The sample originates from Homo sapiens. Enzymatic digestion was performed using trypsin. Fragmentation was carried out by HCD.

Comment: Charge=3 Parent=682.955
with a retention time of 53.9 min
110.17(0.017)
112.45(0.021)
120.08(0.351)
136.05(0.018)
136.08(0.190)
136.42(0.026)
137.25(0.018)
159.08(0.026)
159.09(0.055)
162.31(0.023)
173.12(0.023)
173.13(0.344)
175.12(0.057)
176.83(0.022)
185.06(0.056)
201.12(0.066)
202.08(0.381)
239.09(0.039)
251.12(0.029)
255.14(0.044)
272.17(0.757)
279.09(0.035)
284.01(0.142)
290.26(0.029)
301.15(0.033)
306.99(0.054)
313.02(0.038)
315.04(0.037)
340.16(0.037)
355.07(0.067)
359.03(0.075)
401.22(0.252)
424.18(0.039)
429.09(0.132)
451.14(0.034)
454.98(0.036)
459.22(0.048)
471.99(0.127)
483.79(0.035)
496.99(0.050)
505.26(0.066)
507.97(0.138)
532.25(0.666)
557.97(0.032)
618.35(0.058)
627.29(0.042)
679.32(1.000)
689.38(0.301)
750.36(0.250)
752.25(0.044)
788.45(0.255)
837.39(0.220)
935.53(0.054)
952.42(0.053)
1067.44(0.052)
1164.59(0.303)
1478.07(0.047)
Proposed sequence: SNVGTWGDYDDSAFMEPR [confident]
Mods: none
Precursor neutral mass: 2045.843 Da
Order not shown by the fragments: S1-N2, G4-T5, W6-Y9
Annotated peaks:
mz,ion
120.08,immonium F
136.08,immonium Y
159.08,int. GT
159.09,immonium W
175.12,y1
185.06,b2-NH3
202.08,b2
255.14,y2-NH3
272.17,y2
279.09,int. DY
301.15,b3
340.16,y5 2+
401.22,y3
451.14,int. GDYD
459.22,b5
532.25,y4
627.29,b6-H2O
679.32,y5
750.36,y6
837.39,y7
952.42,y8
1067.44,y9